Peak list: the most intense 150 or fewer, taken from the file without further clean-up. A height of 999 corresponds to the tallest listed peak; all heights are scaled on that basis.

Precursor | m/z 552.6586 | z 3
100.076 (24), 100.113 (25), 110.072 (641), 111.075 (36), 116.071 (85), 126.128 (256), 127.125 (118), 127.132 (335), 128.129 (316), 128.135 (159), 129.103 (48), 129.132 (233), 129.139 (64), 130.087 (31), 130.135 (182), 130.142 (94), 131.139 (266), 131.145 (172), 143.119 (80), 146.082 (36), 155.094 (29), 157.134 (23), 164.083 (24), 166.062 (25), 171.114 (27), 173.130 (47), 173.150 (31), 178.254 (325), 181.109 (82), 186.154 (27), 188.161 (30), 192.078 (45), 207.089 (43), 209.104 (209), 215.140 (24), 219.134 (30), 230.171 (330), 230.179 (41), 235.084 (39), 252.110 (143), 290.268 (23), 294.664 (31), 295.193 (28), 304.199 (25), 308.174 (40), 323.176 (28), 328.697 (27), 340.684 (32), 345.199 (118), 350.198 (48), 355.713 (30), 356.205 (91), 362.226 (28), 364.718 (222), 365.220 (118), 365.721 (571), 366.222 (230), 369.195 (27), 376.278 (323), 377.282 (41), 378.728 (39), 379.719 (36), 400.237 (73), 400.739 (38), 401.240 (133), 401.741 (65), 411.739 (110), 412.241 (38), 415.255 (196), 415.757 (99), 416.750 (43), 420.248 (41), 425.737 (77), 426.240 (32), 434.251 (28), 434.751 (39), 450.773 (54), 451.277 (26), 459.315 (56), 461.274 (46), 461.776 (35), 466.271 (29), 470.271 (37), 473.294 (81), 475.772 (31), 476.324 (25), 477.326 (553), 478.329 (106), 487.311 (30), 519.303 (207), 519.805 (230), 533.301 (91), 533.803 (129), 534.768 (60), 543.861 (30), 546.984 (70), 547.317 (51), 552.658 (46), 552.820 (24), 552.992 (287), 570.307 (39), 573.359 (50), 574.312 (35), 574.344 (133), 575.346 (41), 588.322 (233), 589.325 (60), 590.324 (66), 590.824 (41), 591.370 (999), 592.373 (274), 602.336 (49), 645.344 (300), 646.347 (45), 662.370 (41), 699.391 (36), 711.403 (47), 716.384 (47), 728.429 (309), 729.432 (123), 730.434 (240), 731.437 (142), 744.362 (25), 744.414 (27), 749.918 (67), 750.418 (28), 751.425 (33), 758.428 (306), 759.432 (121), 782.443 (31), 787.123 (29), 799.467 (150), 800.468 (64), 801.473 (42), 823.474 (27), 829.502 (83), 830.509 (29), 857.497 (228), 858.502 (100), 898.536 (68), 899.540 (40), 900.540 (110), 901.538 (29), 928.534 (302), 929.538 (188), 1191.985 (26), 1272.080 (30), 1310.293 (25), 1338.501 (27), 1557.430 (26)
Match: DK[+229.1629]DGIVAHNTK[+229.1629] 99%
Formula: C66[13C]8H124N18[15N]2O22 | Error: +7.9 ppm | Backbone bonds with an ion: 9 of 10 | Protein's organism: Desulfitobacterium hafniense | Measured neutral mass: 1654.954 Da | Residues the ladder does not order: D1-K2
Interpreted peaks: imm. H at 110.072, imm. H M+1 at 111.075, reporter ion at 126.128, reporter ion at 127.125, reporter ion at 127.132, reporter ion at 128.129, reporter ion at 128.135, reporter ion at 129.132, reporter ion at 129.139, reporter ion at 130.135, reporter ion at 130.142, reporter ion at 131.139, reporter ion at 131.145, internal-GI-CO at 143.119, internal-GI at 171.114, internal-AH-CO at 181.109, internal-AH at 209.104, cleaved tag at 230.171, internal-HN at 252.110, b3++ at 294.664, internal-VAH at 308.174, b4++ at 323.176, y4-H2O++ at 355.713, y4-NH3++ at 356.205, y4++ at 364.718, y4++ M+1 at 365.220, y1 at 376.278, y1 M+1 at 377.282, b5++ at 379.719, y5++ at 400.237, y5++ M+1 at 400.739, b6-H2O++ at 420.248, y2-H2O at 459.315, b2 at 473.294, y2 at 477.326, y2 M+1 at 478.329, b8++ at 533.301, precursor-NH3+++ at 546.984, precursor-NH3+++ M+1 at 547.317, precursor+++ at 552.658, b3-H2O at 570.307, y3-H2O at 573.359, y3-NH3 at 574.344, y3-NH3 M+1 at 575.346, b3 at 588.322, b3 M+1 at 589.325, b9++ at 590.324, b9++ M+1 at 590.824, y3 at 591.370, y3 M+1 at 592.373, b4 at 645.344, b4 M+1 at 646.347, y4-NH3 at 711.403, y4 at 728.429, y4 M+1 at 729.432, a5 at 730.434, a5 M+1 at 731.437, b5 at 758.428, b5 M+1 at 759.432, y5-NH3 at 782.443, y5 at 799.467, y5 M+1 at 800.468, y5 M+2 at 801.473, a6 at 829.502, a6 M+1 at 830.509, b6 at 857.497, b6 M+1 at 858.502, y6 at 898.536, y6 M+1 at 899.540, a7 at 900.540, a7 M+1 at 901.538, b7 at 928.534, b7 M+1 at 929.538

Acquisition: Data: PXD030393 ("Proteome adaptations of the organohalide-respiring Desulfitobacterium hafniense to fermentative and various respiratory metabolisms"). Origin (species): Desulfitobacterium hafniense DCB-2. Conditions of this sample: strain: DCB-2; material: cells; extract: OFF-Gel peptide fraction; fraction: 09. Protein cleavage by trypsin. Instrument used: Orbitrap Fusion Lumos. Fragmentation used: HCD.